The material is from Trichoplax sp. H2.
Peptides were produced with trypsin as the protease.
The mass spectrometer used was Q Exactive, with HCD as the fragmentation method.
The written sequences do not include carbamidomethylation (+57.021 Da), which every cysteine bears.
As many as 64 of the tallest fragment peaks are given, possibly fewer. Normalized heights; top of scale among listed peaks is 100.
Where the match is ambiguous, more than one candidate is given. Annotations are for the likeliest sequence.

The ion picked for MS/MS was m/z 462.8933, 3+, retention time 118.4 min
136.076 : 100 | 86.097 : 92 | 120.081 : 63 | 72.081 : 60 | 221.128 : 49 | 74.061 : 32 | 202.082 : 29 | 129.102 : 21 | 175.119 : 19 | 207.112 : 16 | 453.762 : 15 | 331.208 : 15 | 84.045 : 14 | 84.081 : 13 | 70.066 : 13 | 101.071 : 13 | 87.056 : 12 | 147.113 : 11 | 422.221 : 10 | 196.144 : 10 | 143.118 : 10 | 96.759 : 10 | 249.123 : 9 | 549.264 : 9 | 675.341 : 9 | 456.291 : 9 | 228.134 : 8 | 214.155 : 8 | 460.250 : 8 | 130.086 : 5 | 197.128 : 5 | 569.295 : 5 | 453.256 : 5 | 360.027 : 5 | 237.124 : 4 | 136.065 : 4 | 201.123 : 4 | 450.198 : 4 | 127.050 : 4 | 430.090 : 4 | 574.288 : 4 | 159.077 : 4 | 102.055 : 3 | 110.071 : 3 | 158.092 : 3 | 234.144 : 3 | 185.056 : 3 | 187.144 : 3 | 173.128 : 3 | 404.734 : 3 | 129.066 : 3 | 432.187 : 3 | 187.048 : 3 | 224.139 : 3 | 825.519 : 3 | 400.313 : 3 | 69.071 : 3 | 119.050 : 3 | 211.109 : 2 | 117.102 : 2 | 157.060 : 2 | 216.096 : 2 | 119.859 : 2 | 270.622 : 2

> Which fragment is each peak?
- Imm-V, 72.081
- a(1), 74.061
- Imm-E-H2O, 84.045
- Imm-N, 87.056
- Imm-E, 102.055
- Imm-F, 120.081
- Imm-Y, 136.076
- y(1)-NH3, 158.092
- y(1), 175.119
- internal-SN, 202.082
- internal-TN, 216.096
- a(2), 221.128
- b(2), 249.123
- y(3), 331.208
- b(4)-H2O, 432.187
- b(4), 450.198
- y(4), 460.250
- b(5), 549.264
- y(5), 574.288
- y(6), 675.341

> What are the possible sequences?
TFSNVYTNEGVR, probability 0.99

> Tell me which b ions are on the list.
b2, b4 and b5.

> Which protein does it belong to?
Solute carrier family 25 member 43 (TRIADDRAFT_36034, B3RW99, Trichoplax adhaerens), residues 54 to 65.

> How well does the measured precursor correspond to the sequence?
That is an error of +0.4 ppm, since the calculated m/z is 462.8931.